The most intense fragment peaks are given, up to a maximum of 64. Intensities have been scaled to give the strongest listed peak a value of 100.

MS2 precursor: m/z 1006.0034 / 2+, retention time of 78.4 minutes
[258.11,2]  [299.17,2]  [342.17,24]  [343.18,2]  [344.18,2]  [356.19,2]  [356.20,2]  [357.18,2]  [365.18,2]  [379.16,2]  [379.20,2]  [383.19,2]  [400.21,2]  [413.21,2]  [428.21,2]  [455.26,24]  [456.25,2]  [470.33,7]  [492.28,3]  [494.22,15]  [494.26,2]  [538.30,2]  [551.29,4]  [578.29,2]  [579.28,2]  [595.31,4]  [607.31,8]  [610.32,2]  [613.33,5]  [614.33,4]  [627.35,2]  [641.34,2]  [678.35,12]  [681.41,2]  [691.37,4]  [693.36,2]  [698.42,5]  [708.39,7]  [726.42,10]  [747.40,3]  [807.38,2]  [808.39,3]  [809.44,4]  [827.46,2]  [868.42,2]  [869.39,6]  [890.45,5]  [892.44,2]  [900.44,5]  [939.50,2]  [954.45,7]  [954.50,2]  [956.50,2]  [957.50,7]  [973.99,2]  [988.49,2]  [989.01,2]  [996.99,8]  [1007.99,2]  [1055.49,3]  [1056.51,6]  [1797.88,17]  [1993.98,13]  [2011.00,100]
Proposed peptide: unassigned

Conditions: Cleavage enzyme: trypsin.